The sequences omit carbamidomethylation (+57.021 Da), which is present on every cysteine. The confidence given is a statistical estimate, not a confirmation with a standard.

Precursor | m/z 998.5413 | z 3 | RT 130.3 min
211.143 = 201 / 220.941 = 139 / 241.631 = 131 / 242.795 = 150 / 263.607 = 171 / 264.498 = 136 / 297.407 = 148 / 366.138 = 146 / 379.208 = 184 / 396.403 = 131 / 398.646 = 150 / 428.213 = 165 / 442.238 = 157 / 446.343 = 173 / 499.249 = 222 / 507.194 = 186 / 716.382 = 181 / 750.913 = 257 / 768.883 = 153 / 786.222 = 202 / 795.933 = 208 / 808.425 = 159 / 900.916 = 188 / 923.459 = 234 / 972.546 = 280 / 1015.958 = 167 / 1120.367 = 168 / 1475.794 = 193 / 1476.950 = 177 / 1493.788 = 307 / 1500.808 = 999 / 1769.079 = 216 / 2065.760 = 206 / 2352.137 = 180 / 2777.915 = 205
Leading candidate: GLAHTGGTLDKLESIPGFNINQSAAQILK
Chance of being right: 0.60
Other possibilities: another sequence or form (0.40)
Assignments: 1500.808 (y14) | 1493.788 (b15) | 972.546 (y9) | 750.913 (y14++) | 923.459 (b10) | 795.933 (b16++) | 1475.794 (b15-H2O) | 379.208 (b4) | 808.425 (b9)

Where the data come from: This one is from Sparus aurata. Conditions of this sample: material: liver; trial: overcrowding; time: 54 days. For digestion, trypsin was used. Mass spectrometer: Q Exactive.